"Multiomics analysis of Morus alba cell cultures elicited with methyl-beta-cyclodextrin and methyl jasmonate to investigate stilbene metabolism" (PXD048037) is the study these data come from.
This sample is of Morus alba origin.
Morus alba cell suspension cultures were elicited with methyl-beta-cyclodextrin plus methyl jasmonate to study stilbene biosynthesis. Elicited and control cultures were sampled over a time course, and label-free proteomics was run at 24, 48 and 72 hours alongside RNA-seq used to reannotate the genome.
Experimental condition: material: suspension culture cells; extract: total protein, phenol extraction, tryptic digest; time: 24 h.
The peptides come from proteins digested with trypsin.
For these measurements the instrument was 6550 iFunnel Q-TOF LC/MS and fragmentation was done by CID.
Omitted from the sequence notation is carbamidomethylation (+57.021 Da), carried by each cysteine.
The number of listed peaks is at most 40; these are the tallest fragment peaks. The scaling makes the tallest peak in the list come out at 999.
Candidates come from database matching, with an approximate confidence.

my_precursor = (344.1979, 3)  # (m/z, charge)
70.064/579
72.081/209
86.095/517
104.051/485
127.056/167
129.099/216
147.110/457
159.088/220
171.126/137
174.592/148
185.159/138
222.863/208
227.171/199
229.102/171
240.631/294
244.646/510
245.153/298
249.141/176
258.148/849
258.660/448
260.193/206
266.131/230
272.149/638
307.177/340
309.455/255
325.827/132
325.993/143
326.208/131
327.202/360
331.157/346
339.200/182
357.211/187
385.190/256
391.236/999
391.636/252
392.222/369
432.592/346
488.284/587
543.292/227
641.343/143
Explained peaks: 147.110: y1 | 260.193: y2 | 391.236: y3 | 488.284: y4 | 244.646: y4^2 | 357.211: b3 | 543.292: b4 | 272.149: b4^2 | 339.200: b3-H2O | 70.064: imm(P) | 86.095: imm(L/I) | 104.051: imm(M) | 159.088: imm(W)
Sequences that fit:
1. DKLWPMLK (secure)
Modifications: none
Elemental formula: C49H79N11O11S
Calculated monoisotopic mass: 1029.5681 Da
Error: +3.6 ppm
Explained intensity: 45%
Cleavages seen: 5 of 7
Neutral mass: 1029.572 Da
Residues whose order the peaks leave open: D1-L3